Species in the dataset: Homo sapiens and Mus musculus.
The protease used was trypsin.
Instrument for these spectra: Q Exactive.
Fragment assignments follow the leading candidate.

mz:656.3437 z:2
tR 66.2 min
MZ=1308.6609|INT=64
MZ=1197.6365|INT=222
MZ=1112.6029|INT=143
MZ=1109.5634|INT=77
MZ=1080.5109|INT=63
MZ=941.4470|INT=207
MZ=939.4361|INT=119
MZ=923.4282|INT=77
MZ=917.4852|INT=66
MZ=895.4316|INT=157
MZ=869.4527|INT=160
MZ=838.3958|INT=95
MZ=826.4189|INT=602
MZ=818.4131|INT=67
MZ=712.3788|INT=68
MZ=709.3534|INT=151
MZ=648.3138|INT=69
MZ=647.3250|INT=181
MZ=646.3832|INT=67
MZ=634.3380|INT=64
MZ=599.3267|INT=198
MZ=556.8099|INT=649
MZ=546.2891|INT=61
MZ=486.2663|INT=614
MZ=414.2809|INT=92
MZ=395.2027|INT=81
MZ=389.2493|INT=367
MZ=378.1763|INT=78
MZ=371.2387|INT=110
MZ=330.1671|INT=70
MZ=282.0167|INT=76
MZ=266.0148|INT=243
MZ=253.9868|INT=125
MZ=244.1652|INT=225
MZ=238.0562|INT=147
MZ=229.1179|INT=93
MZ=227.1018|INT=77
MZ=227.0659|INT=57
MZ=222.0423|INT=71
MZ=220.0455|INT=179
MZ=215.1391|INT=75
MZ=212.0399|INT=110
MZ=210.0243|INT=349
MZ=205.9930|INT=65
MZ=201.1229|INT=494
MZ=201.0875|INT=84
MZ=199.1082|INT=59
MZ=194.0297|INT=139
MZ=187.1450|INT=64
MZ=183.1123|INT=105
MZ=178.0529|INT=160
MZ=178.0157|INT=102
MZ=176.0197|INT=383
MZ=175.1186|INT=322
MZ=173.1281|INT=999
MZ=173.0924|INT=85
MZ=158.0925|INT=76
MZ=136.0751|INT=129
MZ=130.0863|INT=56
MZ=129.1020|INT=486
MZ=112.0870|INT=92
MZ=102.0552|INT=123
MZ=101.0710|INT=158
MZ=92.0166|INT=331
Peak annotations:
112.0870	imm R-NH3
136.0751	imm Y
158.0925	y1-NH3
175.1186	y1
187.1450	a2
215.1391	b2
371.2387	b3
378.1763	y3-NH3
395.2027	y3
486.2663	b4
712.3788	y6
818.4131	b7
826.4189	y7
917.4852	b8
941.4470	y8
1080.5109	y9-NH3
Best candidate: LTRN[Deamidated]NFAVGYR [0.99]
Elemental formula: C58H90N18O17
Monoisotopic mass: 1310.6731 Da
Precursor mass error: -0.2 ppm
Bond coverage: 7 of 10
Source protein: Non-selective voltage-gated ion channel VDAC2 (VDAC2, P45880)
Neutral mass: 1310.673 Da
Stretches of unproven order: L1-T2, F6-A7, G9-Y10